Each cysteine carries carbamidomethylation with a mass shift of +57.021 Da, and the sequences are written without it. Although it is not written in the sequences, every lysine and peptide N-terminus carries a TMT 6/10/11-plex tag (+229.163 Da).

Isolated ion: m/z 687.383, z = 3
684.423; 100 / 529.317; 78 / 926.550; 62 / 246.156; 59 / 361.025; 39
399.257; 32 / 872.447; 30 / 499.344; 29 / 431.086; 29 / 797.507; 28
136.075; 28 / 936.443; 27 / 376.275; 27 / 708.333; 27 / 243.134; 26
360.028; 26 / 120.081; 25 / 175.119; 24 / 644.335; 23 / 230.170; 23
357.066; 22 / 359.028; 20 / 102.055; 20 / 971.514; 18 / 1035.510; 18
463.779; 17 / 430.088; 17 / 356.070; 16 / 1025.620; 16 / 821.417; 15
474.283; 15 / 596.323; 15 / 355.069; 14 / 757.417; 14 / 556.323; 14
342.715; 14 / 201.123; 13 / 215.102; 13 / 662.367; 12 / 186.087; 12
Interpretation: VGIGQLEVVDLSM(+15.99)LDAR (confidence 99%)
Mods: oxidation on M13
Monoisotopic mass: 2059.1186 Da
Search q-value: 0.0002
Protein: inorganic diphosphatase (DQK91_20870, A0A6M4XCM7)
Fragment matches:
684.423; 100 "b5" / 529.317; 78 "?" / 926.550; 62 "b7" / 246.156; 59 "y2" / 361.025; 39 "?"
399.257; 32 "?" / 872.447; 30 "y8-CH4SO" / 499.344; 29 "b3" / 431.086; 29 "?" / 797.507; 28 "b6"
136.075; 28 "?" / 936.443; 27 "y8" / 376.275; 27 "?" / 708.333; 27 "y6" / 243.134; 26 "?"
360.028; 26 "?" / 120.081; 25 "?" / 175.119; 24 "y1" / 644.335; 23 "y6-CH4SO" / 230.170; 23 "intact tag"
357.066; 22 "?" / 359.028; 20 "?" / 102.055; 20 "imm E" / 971.514; 18 "y9-CH4SO" / 1035.510; 18 "y9"
463.779; 17 "?" / 430.088; 17 "?" / 356.070; 16 "?" / 1025.620; 16 "b8" / 821.417; 15 "y7"
474.283; 15 "?" / 596.323; 15 "?" / 355.069; 14 "?" / 757.417; 14 "y7-CH4SO" / 556.323; 14 "?"
342.715; 14 "?" / 201.123; 13 "?" / 215.102; 13 "?" / 662.367; 12 "?" / 186.087; 12 "?"

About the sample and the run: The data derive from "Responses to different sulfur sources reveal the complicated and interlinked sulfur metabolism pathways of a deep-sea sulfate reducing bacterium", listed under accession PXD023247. The sample was taken from Oceanidesulfovibrio marinus. Sample details: run type: fraction series; strain: CS1; material: cells. Digestion of the proteins employed trypsin. Spectra from Q Exactive Plus, fragmentation method HCD.